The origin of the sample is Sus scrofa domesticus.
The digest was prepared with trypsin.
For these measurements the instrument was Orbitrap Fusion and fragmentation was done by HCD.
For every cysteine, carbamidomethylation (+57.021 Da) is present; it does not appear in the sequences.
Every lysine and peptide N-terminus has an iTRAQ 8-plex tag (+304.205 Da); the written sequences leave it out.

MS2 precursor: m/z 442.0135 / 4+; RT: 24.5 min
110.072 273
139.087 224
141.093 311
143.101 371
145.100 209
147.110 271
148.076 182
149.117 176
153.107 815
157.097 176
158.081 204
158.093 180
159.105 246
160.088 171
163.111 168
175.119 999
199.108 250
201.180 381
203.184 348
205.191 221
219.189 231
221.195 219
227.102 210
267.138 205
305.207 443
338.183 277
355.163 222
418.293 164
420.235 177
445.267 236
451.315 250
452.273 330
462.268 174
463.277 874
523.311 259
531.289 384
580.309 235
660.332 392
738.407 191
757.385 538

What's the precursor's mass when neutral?
Applying (m/z − 1.00728) × 4 yields 1764.025 Da.

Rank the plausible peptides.
TGIKPEQVER
Confidence: 99%

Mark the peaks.
y1-NH3 158.093; y1 175.119; internal PEQ 355.163; b2-H2O 445.267; b2 463.277; y4 531.289; y5 660.332; y6 757.385